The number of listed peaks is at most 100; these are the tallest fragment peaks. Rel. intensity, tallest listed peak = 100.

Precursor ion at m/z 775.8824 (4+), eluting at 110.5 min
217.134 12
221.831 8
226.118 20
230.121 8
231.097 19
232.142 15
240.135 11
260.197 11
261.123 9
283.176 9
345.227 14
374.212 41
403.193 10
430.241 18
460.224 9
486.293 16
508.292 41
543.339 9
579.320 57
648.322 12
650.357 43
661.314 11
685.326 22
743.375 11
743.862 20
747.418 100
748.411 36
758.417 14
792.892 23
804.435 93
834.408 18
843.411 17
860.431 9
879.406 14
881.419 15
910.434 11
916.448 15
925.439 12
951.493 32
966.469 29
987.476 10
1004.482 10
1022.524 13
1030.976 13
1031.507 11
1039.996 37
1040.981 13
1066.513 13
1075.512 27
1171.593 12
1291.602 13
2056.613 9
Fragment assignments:
m/z 232.142: y2 +GR
m/z 345.227: y3 +I
m/z 508.292: y4 +Y
m/z 579.320: y5 +A
m/z 650.357: y6 +A
m/z 747.418: y7 +P
m/z 374.212: y7^2
m/z 804.435: y8 +G
m/z 951.493: y9 +F
m/z 1022.524: y10 +A
m/z 430.241: b3 +FPK[Carbamidomethyl]
m/z 543.339: b4 +L
m/z 758.417: b6 +NT
m/z 792.892: b14^2
m/z 843.411: b15^2 +T
m/z 1039.996: b18^2 +YTE
m/z 1075.512: b19^2 +A
m/z 834.408: b15-H2O^2
m/z 916.448: b16-NH3^2
m/z 966.469: b17-H2O^2
m/z 1030.976: b18-H2O^2
m/z 1066.513: b19-H2O^2
m/z 217.134: a2
m/z 226.118: int GPA
m/z 231.097: int TE
m/z 240.135: int PAA
m/z 283.176: int PK[Carbamidomethyl]
Candidates, best first:
* FPK[Carbamidomethyl]LNTPDASYHGVTYTEAFGPAAYIGR (0.50)
* [Carbamidomethyl]-FPKLNTPDASYHGVTYTEAFGPAAYIGR (0.25)
The doubt is over which residue is modified.

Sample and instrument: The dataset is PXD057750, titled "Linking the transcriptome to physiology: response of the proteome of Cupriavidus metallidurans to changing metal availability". Taxon: Cupriavidus metallidurans CH34. Conditions of this sample: medium: Tris-buffered mineral salt medium with sodium gluconate. The protein sample was treated with trypsin for digestion. Spectra from Orbitrap Exploris 480, fragmentation method HCD.